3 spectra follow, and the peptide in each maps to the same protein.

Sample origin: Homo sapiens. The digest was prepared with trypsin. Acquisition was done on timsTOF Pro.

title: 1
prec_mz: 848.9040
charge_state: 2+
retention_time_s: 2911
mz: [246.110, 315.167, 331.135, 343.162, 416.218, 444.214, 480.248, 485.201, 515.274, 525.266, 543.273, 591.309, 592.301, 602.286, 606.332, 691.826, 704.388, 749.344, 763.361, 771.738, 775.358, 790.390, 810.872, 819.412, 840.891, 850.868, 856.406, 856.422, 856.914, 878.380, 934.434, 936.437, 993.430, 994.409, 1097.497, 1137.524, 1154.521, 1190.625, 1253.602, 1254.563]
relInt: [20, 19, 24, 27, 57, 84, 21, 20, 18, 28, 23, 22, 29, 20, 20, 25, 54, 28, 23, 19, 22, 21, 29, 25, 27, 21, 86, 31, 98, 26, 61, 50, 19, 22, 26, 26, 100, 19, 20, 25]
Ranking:
1. SLNEVGYDDIGGC(+71.04)RK, 99%
Peak labels: 1154.521 y10+, 444.214 b4+, 934.434 y8+, 704.388 y6+, 525.266 b5-H2O+, 343.162 internal NEV, 1097.497 y9+, 878.380 b8+, 691.826 y12++, 819.412 y7+, 543.273 b5+, 763.361 b7+, 591.309 y5+, 1253.602 y11+, 993.430 b9+, 315.167 b3+

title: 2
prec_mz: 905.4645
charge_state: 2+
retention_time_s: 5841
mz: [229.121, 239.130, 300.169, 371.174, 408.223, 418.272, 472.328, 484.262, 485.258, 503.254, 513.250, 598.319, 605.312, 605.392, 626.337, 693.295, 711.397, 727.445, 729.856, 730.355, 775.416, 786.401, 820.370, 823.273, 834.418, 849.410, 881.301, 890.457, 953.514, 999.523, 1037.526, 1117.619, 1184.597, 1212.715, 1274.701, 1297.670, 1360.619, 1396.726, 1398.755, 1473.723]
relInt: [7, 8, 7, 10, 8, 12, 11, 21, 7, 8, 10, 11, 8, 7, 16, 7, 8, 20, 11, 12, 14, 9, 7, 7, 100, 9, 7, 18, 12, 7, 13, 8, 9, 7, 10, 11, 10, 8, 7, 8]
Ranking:
1. AAPC(+71.04)VLFFDELDSIAK, 99%
Peak labels: 834.418 y14++, 484.262 internal PC(+71.04)VL, 890.457 y8+, 626.337 b6+, 775.416 y7+, 1037.526 y9+, 418.272 y4+, 1297.670 y11+, 513.250 b5+, 371.174 internal PC(+71.04)V, 1184.597 y10+, 1396.726 y12+, 485.258 a5+, 229.121 internal LD

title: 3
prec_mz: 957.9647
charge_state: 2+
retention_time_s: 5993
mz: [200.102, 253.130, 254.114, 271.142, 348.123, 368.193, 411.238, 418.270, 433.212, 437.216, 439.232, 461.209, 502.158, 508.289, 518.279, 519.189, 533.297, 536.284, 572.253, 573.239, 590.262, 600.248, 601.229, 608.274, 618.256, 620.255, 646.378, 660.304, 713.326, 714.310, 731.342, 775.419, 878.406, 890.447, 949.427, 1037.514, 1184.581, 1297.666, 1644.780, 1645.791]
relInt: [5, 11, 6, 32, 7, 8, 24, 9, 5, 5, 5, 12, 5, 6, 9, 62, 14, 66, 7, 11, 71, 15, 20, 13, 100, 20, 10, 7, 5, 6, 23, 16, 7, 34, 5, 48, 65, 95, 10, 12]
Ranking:
1. QAAPC(+47.98)VLFFDELDSIAK, 90%
Peak labels: 618.256 b6+, 1297.666 y11+, 590.262 a6+, 1184.581 y10+, 519.189 b5+, 1037.514 y9+, 890.447 y8+, 271.142 b3+, 731.342 b7+, 601.229 b6-NH3+, 775.419 y7+, 600.248 b6-H2O+, 533.297 y5+, 608.274 internal PC(+47.98)VLF, 1645.791 y14+ 13C, 461.209 internal PC(+47.98)VL, 253.130 b3-H2O+, 1644.780 y14+, 646.378 y6+, 418.270 y4+, 368.193 b4+, 348.123 internal PC(+47.98)V, 878.406 b8+, 254.114 b3-NH3+, 714.310 b7-NH3+, 713.326 b7-H2O+, 437.216 y8-NH3++, 200.102 b2+, 502.158 b5-NH3+

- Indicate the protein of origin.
  Transitional endoplasmic reticulum ATPase (VCP, P55072).

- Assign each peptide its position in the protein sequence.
  SLNEVGYDDIGGCRK (197-211), QAAPCVLFFDELDSIAK (568-584), AAPCVLFFDELDSIAK (569-584).

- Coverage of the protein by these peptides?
  Sequence coverage is 4% (32 of 806 residues).